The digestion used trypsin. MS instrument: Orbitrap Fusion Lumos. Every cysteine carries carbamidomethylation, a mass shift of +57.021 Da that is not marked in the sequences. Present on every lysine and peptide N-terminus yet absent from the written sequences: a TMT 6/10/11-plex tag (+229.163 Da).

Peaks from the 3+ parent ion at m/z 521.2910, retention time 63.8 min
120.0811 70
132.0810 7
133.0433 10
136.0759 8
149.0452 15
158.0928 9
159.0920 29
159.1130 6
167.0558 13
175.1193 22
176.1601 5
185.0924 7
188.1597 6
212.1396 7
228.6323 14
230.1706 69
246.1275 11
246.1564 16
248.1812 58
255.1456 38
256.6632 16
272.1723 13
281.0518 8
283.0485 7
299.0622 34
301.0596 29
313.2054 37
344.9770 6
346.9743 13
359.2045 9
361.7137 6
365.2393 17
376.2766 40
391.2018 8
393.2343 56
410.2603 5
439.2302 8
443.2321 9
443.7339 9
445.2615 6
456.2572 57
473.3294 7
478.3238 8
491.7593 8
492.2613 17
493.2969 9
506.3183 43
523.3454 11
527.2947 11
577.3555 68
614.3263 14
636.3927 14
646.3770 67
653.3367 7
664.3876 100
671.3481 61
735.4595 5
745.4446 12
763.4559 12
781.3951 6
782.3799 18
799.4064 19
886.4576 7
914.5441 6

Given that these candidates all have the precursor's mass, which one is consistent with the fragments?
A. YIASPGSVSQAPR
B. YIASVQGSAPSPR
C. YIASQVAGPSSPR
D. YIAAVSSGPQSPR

YIASVQGSAPSPR, option B. Per candidate, the matched b and y ions number 6 for A, 14 for B, 8 for C and 6 for D.

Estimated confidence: 99%
Annotated peaks: 136.0759 = Y immonium; 158.0928 = y1-NH3+; 175.1193 = y1+; 185.0924 = internal PS; 228.6323 = y4++; 230.1706 = intact tag; 255.1456 = y2-NH3+; 272.1723 = y2+; 359.2045 = y3+; 365.2393 = a1+; 391.2018 = y8-H2O++; 393.2343 = b1+; 439.2302 = y4-NH3+; 456.2572 = y4+; 478.3238 = a2+; 506.3183 = b2+; 527.2947 = y5+; 577.3555 = b3+; 614.3263 = y6+; 636.3927 = a4+; 646.3770 = b4-H2O+; 653.3367 = y7-H2O+; 664.3876 = b4+; 671.3481 = y7+; 735.4595 = a5+; 745.4446 = b5-H2O+; 763.4559 = b5+; 781.3951 = y8-H2O+; 782.3799 = y8-NH3+; 799.4064 = y8+